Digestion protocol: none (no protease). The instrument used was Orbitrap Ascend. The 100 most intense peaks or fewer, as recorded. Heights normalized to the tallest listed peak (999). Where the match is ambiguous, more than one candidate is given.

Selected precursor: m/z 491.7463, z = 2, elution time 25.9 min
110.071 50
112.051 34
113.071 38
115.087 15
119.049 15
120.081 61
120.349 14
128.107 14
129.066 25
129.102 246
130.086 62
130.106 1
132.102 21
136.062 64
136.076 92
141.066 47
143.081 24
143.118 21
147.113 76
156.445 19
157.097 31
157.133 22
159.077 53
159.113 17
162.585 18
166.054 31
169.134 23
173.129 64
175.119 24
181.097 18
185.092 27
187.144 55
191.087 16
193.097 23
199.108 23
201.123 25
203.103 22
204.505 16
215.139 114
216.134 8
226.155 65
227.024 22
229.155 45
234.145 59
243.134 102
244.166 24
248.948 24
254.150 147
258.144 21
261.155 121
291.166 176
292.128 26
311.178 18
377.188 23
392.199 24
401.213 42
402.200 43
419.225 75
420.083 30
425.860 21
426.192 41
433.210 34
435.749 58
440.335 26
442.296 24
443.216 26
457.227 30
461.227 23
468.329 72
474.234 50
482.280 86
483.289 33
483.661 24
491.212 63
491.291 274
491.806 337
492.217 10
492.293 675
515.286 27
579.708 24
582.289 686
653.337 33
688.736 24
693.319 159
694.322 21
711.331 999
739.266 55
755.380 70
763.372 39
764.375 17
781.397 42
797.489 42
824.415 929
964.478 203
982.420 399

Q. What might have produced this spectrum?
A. GTLEYQGSK, 0.99

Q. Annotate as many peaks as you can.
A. 129.102 [y1-H2O]; 130.086 [y1-NH3]; 130.106 [y1-H2O isotope]; 136.076 [imm. Y]; 141.066 [b2-H2O]; 147.113 [y1]; 159.077 [b2]; 187.144 [TL-CO internal]; 215.139 [TL internal]; 216.134 [y2-H2O]; 234.145 [y2]; 243.134 [LE internal]; 244.166 [a3]; 254.150 [b3-H2O]; 291.166 [y3]; 292.128 [YQ internal]; 401.213 [y4-H2O]; 402.200 [y4-NH3]; 419.225 [y4]; 582.289 [y5]; 693.319 [y6-H2O]; 694.322 [y6-H2O isotope]; 711.331 [y6]; 824.415 [y7]

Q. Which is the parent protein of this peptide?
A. Myosin-IIIb (MYO3B, Q8WXR4), residues 1281 to 1289.

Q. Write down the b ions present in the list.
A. b2.